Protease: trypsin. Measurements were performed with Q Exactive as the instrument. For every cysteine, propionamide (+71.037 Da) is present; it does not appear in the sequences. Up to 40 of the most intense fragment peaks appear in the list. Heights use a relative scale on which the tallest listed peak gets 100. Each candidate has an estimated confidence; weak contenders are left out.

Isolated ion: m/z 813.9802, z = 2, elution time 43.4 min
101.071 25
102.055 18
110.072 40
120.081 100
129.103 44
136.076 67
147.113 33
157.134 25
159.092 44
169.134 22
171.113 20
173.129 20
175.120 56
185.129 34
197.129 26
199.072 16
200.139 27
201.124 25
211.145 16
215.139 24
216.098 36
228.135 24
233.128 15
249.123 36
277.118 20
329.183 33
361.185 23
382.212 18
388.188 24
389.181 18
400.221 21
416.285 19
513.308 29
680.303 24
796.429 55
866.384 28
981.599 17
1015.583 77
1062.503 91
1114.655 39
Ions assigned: 147.113 [y1], 416.285 [y4], 1015.583 [y11], 1114.655 [y12], 185.129 [b2], 400.221 [b4], 513.308 [b5], 129.103 [y1-H2O], 200.139 [y2-H2O], 201.124 [y2-NH3], 382.212 [b4-H2O], 157.134 [a2], 228.135 [int GVA], 329.183 [int LTN]
Leading candidate: ALTNLVGN(+0.98)GVATVVVAK
Estimated probability: 0.75
Other possibilities: nothing close